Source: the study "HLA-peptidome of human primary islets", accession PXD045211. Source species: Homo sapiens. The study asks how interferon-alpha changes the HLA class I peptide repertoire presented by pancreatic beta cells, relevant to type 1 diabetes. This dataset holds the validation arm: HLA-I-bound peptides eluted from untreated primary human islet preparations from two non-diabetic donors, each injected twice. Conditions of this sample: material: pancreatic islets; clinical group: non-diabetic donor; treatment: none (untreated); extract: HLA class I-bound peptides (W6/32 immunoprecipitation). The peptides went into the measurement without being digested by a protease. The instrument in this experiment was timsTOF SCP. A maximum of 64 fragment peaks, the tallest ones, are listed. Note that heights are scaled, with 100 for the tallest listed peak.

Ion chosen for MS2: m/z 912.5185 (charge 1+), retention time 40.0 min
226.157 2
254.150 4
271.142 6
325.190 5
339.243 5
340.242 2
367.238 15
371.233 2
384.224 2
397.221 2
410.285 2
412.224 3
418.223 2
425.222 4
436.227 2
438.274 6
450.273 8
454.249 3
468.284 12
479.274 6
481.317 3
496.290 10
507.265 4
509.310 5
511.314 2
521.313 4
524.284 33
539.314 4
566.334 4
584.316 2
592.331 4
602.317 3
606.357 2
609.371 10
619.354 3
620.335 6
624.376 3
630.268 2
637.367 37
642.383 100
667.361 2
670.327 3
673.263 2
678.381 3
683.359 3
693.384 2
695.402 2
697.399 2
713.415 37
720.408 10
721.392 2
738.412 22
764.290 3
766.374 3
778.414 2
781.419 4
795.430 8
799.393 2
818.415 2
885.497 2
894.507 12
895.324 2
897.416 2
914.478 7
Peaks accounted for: 642.383 y7 | 713.415 y8 +A | 271.142 b3 +AQA | 425.222 b5 +PG | 524.284 b6 +V | 637.367 b7 +I | 738.412 b8 +T | 795.430 b9 +G | 371.233 y4-H2O | 624.376 y7-H2O | 695.402 y8-H2O | 507.265 b6-NH3 | 619.354 b7-H2O | 620.335 b7-NH3 | 720.408 b8-H2O | 721.392 b8-NH3 | 778.414 b9-NH3 | 397.221 a5 | 496.290 a6 | 609.371 a7 | 894.507 p-H2O | 254.150 int(PGV) | 325.190 int(APGV) | 367.238 int(PGVI) | 468.284 int(PGVIT)
Sequence: AQAPGVITGV
Probability: 0.99
PTMs: none
Formula: C40H69N11O13
Monoisotopic mass: 911.5076 Da
Explained intensity: 74%
Bond coverage: 7 of 9
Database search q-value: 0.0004
Protein match: Poly(U)-binding-splicing factor PUF60 (PUF60, Q9UHX1)
Species: Homo sapiens
Measured neutral mass: 911.511 Da